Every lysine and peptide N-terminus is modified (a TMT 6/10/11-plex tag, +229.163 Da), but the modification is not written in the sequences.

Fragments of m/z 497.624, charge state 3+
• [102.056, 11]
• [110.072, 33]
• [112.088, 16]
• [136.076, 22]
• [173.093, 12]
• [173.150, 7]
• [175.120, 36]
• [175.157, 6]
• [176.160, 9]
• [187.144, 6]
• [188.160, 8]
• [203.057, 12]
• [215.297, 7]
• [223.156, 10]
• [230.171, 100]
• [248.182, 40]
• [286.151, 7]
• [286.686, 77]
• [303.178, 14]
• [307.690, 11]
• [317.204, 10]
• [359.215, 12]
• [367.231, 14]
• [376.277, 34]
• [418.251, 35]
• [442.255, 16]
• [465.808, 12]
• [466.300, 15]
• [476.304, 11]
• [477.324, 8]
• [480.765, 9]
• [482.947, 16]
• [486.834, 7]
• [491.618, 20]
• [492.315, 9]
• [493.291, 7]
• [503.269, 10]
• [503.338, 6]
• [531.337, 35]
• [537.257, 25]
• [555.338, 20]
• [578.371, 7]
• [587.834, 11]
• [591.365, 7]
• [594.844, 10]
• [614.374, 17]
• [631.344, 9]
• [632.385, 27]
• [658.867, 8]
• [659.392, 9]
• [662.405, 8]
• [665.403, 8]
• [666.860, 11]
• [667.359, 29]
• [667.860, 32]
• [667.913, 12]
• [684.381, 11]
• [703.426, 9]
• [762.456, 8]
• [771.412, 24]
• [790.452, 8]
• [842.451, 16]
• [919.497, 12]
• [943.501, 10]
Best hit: STLTASEIRQR (confidence 99%)
PTMs: only the fixed ones
Theoretical neutral mass: 1489.8415 Da
Intensity explained: 55%
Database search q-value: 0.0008
Protein: Alanine--tRNA ligase, cytoplasmic (AARS1, P49588)
Location: 3-13
Species: Homo sapiens
Observed mass: 1489.850 Da
Cleavage: one end was not made by the enzyme
Residues whose order the peaks leave open: I8-R9
Fragment annotation: 102.056 immonium E, 112.088 immonium R-NH3, 173.093 int(TA), 175.120 y1, 230.171 tag ion, 286.151 y2-NH3, 286.686 y4^2+, 303.178 y2, 317.204 b1, 418.251 b2, 442.255 y3-NH3, 480.765 y8^2+, 491.618 precursor-H2O^3+, 503.338 a3, 531.337 b3, 555.338 y4-NH3, 587.834 y10^2+, 594.844 b9^2+, 614.374 b4-H2O, 632.385 b4, 684.381 y5-NH3, 703.426 b5, 762.456 a6, 771.412 y6-NH3, 790.452 b6, 842.451 y7-NH3, 919.497 b7, 943.501 y8-NH3

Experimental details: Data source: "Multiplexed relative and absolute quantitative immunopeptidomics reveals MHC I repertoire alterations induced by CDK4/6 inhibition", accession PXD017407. Source organism: Homo sapiens. Sample conditions: strain: SK-MEL-28; material: cultured cells; extract: MHC class I immunoprecipitated peptides. Enzymatic digestion was performed using trypsin. Acquisition: HCD on Q Exactive HF.